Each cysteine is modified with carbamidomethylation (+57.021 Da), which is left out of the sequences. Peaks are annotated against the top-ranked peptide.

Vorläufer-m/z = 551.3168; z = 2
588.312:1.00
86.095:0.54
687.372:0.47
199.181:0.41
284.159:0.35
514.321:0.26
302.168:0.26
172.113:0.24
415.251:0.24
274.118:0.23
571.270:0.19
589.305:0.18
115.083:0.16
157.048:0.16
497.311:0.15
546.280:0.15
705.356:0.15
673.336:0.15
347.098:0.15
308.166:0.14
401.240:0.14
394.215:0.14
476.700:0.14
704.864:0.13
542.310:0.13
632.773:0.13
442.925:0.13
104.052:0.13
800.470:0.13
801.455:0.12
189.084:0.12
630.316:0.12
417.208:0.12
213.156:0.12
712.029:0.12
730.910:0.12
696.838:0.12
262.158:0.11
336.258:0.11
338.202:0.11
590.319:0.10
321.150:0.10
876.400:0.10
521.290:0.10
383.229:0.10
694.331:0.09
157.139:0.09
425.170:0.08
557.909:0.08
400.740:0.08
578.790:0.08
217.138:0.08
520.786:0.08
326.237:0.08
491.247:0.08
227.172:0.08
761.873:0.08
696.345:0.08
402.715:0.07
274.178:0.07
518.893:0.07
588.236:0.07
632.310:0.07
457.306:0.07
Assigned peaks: 86.10 (Imm-L/I), 189.08 (b2+), 274.18 (a3+), 284.16 (b3-H2O+), 302.17 (b3+), 400.74 (y8++), 415.25 (b4+), 491.25 (y5+), 514.32 (b5+), 542.31 (p-H2O++), 571.27 (y6-NH3+), 588.31 (y6+), 687.37 (y7+), 800.47 (y8+)
Call: STIIVPAGSTR
Probability correct: 0.90
Other contenders: none in contention
Molecular formula: C47H84N14O16; Mass error: +0.1 ppm; Share of listed intensity explained: 39%; Backbone bonds with an ion: 5 of 10; Source protein: Transcription factor Pur-alpha 1 (L484_016433, W9R7X0); Precursor neutral mass: 1100.619 Da; Stretches of unproven order: S1-T2, A7-R11

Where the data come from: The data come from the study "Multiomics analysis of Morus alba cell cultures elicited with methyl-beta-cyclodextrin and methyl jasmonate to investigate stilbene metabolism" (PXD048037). Biological source: Morus alba. Sample conditions: material: suspension culture cells; extract: total protein, phenol extraction, tryptic digest. Proteolytic enzyme: trypsin. MS instrument: 6550 iFunnel Q-TOF LC/MS | fragmentation: CID.